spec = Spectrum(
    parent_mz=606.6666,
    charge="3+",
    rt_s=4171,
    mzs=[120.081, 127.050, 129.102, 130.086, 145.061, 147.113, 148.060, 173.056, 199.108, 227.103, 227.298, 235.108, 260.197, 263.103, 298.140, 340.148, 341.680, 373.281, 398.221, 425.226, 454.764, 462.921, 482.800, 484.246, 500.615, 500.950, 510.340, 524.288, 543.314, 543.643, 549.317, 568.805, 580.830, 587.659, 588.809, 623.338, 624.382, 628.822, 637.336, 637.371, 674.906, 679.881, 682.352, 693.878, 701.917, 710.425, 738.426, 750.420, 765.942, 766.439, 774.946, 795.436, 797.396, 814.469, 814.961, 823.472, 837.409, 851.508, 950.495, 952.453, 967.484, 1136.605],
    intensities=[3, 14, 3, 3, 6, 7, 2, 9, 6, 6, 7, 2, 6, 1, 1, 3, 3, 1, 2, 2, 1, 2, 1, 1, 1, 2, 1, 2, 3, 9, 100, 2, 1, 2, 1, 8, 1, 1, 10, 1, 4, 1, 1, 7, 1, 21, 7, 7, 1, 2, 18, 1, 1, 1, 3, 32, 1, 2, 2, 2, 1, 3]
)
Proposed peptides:
1. GDPEALRDLLNNHILK (near certain)
Modifications: none | Theoretical neutral mass: 1816.9795 Da | Precursor error: -0.9 ppm | Cleavages seen: 13 of 15 | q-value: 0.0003 | Precursor neutral mass: 1816.978 Da | Specificity: one end was not made by the enzyme | Order taken from the database: L6-D8
Labelled peaks: 129.102 is y1-H2O, 130.086 is y1-NH3, 145.061 is a2, 147.113 is y1, 173.056 is b2, 260.197 is y2, 298.140 is internal PEA, 373.281 is y3, 482.800 is y8^2+, 484.246 is b9^2+, 510.340 is y4, 549.317 is y14^3+, 587.659 is y15^3+, 588.809 is b11-H2O^2+, 624.382 is y5, 674.906 is y11^2+, 682.352 is internal PEALRD, 701.917 is y12-NH3^2+, 710.425 is y12^2+, 738.426 is y6, 765.942 is y13-H2O^2+, 766.439 is y13-NH3^2+, 774.946 is y13^2+, 814.469 is y14-H2O^2+, 814.961 is y14-NH3^2+, 823.472 is y14^2+, 851.508 is y7, 967.484 is b9

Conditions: The sample originates from Homo sapiens. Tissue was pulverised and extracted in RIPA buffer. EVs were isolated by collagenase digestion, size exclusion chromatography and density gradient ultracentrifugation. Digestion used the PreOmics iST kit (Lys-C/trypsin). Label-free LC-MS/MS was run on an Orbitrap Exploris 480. The enzyme used for digestion was trypsin. Peptides were fragmented with HCD and the spectra were recorded on Orbitrap Exploris 480.